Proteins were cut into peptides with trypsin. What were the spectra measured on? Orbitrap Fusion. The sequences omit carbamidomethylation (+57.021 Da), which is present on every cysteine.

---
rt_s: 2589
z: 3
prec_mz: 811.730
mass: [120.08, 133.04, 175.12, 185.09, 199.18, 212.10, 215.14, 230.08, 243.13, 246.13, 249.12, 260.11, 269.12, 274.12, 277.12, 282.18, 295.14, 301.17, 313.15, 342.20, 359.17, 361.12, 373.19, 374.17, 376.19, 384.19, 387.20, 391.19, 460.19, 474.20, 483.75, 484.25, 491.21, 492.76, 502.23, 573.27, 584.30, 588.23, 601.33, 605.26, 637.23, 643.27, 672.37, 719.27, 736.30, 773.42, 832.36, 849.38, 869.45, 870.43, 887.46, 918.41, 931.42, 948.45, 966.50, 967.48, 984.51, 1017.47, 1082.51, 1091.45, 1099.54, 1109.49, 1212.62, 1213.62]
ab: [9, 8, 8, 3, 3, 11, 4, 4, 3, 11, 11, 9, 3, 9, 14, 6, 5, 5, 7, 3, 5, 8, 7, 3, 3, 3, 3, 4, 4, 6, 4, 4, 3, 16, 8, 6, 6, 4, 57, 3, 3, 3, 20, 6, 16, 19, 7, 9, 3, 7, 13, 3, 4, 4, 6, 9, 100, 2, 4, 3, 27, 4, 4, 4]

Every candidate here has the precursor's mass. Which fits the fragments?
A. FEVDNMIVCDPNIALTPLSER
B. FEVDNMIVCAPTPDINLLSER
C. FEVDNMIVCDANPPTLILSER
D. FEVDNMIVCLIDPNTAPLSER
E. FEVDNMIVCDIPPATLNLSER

D

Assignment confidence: almost certain, 99%
Identified fragments: {"immonium F": 120.08, "immonium C(cam)": 133.04, "y1+": 175.12, "internal PN": 212.10, "internal DN": 230.08, "internal CL-CO": 246.13, "a2+": 249.12, "internal VC": 260.11, "internal CL": 274.12, "b2+": 277.12, "internal APL": 282.18, "internal PNT-H2O": 295.14, "y5++": 301.17, "internal PNT": 313.15, "internal LID": 342.20, "internal NMI": 359.17, "internal DNM": 361.12, "internal IVC": 373.19, "y3-NH3+": 374.17, "b3+": 376.19, "internal PNTA": 384.19, "internal CLI": 387.20, "y3+": 391.19, "internal VDNM": 460.19, "internal DNMI": 474.20, "y9-H2O++": 483.75, "y9-NH3++": 484.25, "b4+": 491.21, "y9++": 492.76, "internal CLID": 502.23, "y5-NH3+": 584.30, "b5-NH3+": 588.23, "y5+": 601.33, "b5+": 605.26, "y6+": 672.37, "b6-NH3+": 719.27, "b6+": 736.30, "y7+": 773.42, "b7-NH3+": 832.36, "b7+": 849.38, "y8-H2O+": 869.45, "y8-NH3+": 870.43, "y8+": 887.46, "b8-NH3+": 931.42, "b8+": 948.45, "y9-H2O+": 966.50, "y9-NH3+": 967.48, "y9+": 984.51, "y10-NH3+": 1082.51, "b9-NH3+": 1091.45, "y10+": 1099.54, "y11+": 1212.62, "y11+ 13C": 1213.62}